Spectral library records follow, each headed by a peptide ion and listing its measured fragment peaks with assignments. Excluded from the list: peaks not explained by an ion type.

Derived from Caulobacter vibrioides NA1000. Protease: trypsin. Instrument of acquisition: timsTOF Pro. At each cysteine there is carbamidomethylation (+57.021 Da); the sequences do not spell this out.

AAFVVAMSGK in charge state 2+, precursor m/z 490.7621
291.162	7 = y3+
389.220	5 = b4+
404.204	10 = y4-H2O+
422.207	28 = y4+
574.305	8 = y6-H2O+
592.308	100 = y6+
691.377	51 = y7+
838.456	34 = y8+
How sure: 0.98